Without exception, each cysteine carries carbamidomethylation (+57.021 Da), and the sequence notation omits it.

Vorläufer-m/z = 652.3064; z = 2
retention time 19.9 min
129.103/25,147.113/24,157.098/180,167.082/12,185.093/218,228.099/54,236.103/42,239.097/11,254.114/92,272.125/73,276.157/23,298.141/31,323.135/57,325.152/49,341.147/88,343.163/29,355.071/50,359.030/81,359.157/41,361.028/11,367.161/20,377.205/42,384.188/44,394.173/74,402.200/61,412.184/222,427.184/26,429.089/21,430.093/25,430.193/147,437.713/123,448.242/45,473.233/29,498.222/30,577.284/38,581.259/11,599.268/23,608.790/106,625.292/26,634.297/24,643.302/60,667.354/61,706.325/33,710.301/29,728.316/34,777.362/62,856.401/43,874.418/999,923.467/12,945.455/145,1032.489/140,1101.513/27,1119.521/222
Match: SPSSAPAEEATEK
Posterior probability: 99%
PTMs: none
Molecular formula: C53H86N14O24
Calculated monoisotopic mass: 1302.5939 Da
Mass error: +3.3 ppm
Explained intensity: 82%
Backbone bonds with an ion: 12 of 12
Measured neutral mass: 1302.598 Da
Stretches of unproven order: none
Identified fragments:
- y1, 147.113
- y2, 276.157
- y3, 377.205
- y4, 448.242
- y5, 577.284
- y6, 706.325
- y7, 777.362
- y8, 874.418
- y8²⁺, 437.713
- y9, 945.455
- y9²⁺, 473.233
- y10, 1032.489
- y11, 1119.521
- y12²⁺, 608.790
- b2, 185.093
- b3, 272.125
- b4, 359.157
- b5, 430.193
- y1-H2O, 129.103
- y8-H2O, 856.401
- y11-H2O, 1101.513
- b2-H2O, 167.082
- b3-H2O, 254.114
- b4-H2O, 341.147
- b5-H2O, 412.184
- a2, 157.098
- a5, 402.200
- prec-H2O²⁺, 643.302
- internal-PAE, 298.141
- internal-PSSA, 343.163
- internal-PAEE, 427.184
- internal-PAEEA, 498.222
- internal-PAEEAT, 599.268

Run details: Material from Homo sapiens was analysed. Peptides were fragmented with HCD.